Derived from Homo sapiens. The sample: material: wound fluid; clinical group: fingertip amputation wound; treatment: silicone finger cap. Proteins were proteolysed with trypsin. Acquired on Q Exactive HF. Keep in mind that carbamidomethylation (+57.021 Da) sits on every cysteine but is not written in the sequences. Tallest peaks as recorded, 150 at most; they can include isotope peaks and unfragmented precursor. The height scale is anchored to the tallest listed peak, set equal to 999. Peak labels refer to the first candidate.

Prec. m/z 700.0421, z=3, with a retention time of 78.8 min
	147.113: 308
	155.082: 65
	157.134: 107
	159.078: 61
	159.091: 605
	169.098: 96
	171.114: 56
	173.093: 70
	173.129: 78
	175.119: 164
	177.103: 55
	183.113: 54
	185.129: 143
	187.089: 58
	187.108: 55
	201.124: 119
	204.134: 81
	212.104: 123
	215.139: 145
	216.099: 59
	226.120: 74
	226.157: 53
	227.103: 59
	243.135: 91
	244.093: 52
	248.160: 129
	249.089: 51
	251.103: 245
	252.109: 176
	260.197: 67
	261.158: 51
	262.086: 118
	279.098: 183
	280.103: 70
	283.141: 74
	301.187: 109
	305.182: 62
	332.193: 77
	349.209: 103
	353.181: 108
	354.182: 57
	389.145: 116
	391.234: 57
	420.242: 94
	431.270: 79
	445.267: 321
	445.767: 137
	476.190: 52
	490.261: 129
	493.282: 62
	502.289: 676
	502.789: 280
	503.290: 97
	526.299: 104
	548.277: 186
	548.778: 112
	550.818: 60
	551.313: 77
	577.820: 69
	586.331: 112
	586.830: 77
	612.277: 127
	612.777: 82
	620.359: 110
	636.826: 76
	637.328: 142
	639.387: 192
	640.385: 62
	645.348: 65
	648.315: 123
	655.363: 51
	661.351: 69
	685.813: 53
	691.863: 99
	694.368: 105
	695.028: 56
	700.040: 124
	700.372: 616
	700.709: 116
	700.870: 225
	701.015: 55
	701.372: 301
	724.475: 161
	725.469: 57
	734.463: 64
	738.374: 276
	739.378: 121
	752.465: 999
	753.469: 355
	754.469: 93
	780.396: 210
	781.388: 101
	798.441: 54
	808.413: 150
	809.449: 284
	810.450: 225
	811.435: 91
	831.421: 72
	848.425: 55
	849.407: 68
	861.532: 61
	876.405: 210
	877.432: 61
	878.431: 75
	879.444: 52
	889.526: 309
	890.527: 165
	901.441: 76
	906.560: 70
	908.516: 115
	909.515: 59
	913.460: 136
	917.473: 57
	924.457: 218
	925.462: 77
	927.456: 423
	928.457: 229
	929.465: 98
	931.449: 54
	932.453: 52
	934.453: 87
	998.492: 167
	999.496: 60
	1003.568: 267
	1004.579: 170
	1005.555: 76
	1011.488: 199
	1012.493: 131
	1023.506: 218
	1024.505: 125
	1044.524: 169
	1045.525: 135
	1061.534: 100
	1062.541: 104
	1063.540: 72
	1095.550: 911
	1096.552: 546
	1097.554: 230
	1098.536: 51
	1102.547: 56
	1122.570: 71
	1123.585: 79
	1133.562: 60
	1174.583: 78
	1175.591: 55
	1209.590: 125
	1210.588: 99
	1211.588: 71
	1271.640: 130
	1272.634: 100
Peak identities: 147.113 [y(1) +K], 248.160 [y(2) +T], 349.209 [y(3) +T], 420.242 [y(4) +A], 620.359 [y(6) +SL], 780.396 [y(7) +C], 927.456 [y(8) +F], 998.492 [y(9) +A], 1095.550 [y(10) +P], 548.277 [y(10)++], 1209.590 [y(11) +N], 526.299 [b(4)], 639.387 [b(5) +L], 752.465 [b(6) +L], 889.526 [b(7) +H], 445.267 [b(7)++], 1003.568 [b(8) +N], 502.289 [b(8)++], 550.818 [b(9)++ +P], 586.331 [b(10)++ +A], 734.463 [b(6)-H2O], 493.282 [b(8)-H2O++], 577.820 [b(10)-NH3++], 831.421 [b(14)-NH3++], 917.473 [b(16)-NH3++], 724.475 [a(6)], 861.532 [a(7)], 694.368 [parent-NH3+++], 700.040 [parent+++], 155.082 [internal AT-H2O], 157.134 [internal LA-CO], 169.098 [internal PA], 173.093 [internal AT], 173.129 [internal SL-CO], 183.113 [internal SL-H2O], 185.129 [internal LA], 201.124 [internal SL], 212.104 [internal NP], 215.139 [internal EL-CO], 243.135 [internal EL], 252.109 [internal HN], 283.141 [internal NPA], 445.767 [b(7)++ isotope], 502.789 [b(8)++ isotope], 503.290 [b(8)++ 2nd isotope], 548.778 [y(10)++ isotope], 586.830 [b(10)++ isotope], 640.385 [b(5) isotope], 753.469 [b(6) isotope], 754.469 [b(6) 2nd isotope], 890.527 [b(7) isotope], 928.457 [y(8) isotope], 929.465 [y(8) 2nd isotope], 999.496 [y(9) isotope], 1004.579 [b(8) isotope], 1096.552 [y(10) isotope], 1097.554 [y(10) 2nd isotope], 1210.588 [y(11) isotope], 1211.588 [y(11) 2nd isotope]
Shortlist: {"(ac)-VRVELLHNPAFCSLATTK": "likely"}
Precursor neutral mass: 2097.104 Da